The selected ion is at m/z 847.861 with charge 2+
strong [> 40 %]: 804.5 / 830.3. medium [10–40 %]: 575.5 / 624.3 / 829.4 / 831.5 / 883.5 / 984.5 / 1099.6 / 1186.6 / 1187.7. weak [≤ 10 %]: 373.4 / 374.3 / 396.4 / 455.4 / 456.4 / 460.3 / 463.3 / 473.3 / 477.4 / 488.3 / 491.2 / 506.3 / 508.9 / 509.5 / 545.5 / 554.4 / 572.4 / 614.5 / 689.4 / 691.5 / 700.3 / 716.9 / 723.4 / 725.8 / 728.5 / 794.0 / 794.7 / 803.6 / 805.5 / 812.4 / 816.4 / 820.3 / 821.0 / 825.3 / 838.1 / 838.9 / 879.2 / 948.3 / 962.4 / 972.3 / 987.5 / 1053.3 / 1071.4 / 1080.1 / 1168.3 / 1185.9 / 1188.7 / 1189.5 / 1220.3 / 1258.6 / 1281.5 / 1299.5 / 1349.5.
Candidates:
* EDTYSDTC(+57.02)VDLGGEK(+6.02): 99%
Modifications: carbamidomethylation on C8 and a heavy SILAC label on K15; Theoretical neutral mass: 1693.7084 Da; Intensity explained: 29%; Bond coverage: 8 of 14; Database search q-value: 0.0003; Protein match: Nuclear pore complex protein Nup133 (Nup133, Q8R0G9); Protein positions: 192-206; Measured neutral mass: 1693.707 Da; Stretches of unproven order: E1-D2, T3-Y4, D10-L11, G12-K15
Fragment matches: y4 396.4; y6 624.3; y7 723.4; y8 883.5; y9 984.5; y10 1099.6; y11 1186.6; y13^2 725.8; b7 812.4; b8 972.3; b9 1071.4; b11 1299.5; y13-18^2 716.9; b4-18 491.2; b11-18 1281.5; y11 iso1 1187.7

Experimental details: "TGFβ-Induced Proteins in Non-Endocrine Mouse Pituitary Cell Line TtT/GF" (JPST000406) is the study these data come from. The material is from Mus musculus. Experimental condition: strain: TtT/GF; material: cultured cells; silac mix: vehicle (light) and SB431542 TGFβ receptor I inhibitor (heavy); fraction: fraction 1. Digested with trypsin. For these measurements the instrument was LTQ Orbitrap. Fragment masses are of low resolution, good to about 0.5 m/z.